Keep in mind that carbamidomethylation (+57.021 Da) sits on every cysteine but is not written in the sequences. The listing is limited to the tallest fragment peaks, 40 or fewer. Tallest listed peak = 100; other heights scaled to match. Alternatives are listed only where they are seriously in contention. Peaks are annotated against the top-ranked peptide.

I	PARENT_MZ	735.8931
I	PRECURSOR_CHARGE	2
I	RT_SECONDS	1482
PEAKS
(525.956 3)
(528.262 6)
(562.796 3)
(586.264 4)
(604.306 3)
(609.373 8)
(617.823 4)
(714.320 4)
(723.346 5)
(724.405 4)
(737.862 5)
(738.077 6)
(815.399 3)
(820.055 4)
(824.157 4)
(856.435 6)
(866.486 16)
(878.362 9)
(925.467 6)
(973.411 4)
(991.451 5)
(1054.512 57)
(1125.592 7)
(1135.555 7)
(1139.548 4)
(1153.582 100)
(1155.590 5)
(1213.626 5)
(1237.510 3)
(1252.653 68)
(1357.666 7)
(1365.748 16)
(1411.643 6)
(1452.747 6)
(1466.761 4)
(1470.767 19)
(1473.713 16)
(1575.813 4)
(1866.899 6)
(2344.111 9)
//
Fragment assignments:
* 991.451 = y10
* 609.373 = b5
* 724.405 = b6 +D
* 925.467 = b9 +GSG
* 1054.512 = b10 +E
* 1153.582 = b11 +V
* 1252.653 = b12 +V
* 1365.748 = b13 +L
* 1135.555 = b11-H2O
* 617.823 = b12-H2O^2+
* 1125.592 = a11
Rank 1: RIPIEDGSGEVVLS, 99%
Intensity explained: 61% | Bonds covered: 8 of 13 | From protein: Complement C3 (C3, P01024) | Species: Homo sapiens | Observed mass: 1469.772 Da | Termini: one end was not made by the enzyme | Order taken from the database: R1-I4, G7-G9

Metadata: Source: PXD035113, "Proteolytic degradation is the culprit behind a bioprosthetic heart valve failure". Sample species: Homo sapiens. Proteolytic enzyme: trypsin. The experiment used maXis as its mass spectrometer.